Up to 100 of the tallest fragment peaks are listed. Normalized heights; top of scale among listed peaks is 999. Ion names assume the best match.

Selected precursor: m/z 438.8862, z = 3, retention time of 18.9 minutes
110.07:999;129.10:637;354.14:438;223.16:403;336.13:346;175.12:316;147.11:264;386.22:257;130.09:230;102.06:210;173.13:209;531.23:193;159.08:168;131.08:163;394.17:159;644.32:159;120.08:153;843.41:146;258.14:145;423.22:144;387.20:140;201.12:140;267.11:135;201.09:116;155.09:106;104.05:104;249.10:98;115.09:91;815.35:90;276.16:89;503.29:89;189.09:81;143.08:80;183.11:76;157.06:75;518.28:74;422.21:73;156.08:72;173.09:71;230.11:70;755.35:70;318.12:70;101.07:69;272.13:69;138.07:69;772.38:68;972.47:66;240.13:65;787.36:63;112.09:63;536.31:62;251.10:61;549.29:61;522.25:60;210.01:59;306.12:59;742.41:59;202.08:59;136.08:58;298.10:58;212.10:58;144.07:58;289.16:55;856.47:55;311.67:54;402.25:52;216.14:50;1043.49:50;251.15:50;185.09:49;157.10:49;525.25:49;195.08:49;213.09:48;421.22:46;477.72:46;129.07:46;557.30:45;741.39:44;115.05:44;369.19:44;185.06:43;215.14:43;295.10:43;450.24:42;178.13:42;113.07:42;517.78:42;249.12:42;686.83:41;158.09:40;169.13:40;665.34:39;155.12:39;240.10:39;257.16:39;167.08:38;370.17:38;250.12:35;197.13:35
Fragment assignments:
mz,ion
147.11,y1
394.17,y3
531.23,y4
644.32,y5
772.38,y6
843.41,y7
422.21,y7²⁺
972.47,y8
1043.49,y9
522.25,y9²⁺
201.12,b2
129.10,y1-H2O
130.09,y1-NH3
216.14,y2-H2O
755.35,y6-NH3
477.72,y8-H2O²⁺
183.11,b2-H2O
173.13,a2
212.10,int SAA-H2O
230.11,int SAA
272.13,int AAE
450.24,int AQLH
101.07,imm. Q
102.06,imm. E
110.07,imm. H
Shortlist:
- LSAAEAQLHC(cam)SK [99%]
Modifications: carbamidomethylation on C10 | Molecular formula: C54H91N17O19S | Error: -2.3 ppm | Explained intensity: 39% | Order taken from the database: L1-S2, C10-S11

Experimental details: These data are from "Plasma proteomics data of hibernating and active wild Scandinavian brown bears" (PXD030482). This sample is of Ursus arctos arctos origin. Digestion was done with trypsin. Run on Q Exactive HF, fragmented with HCD.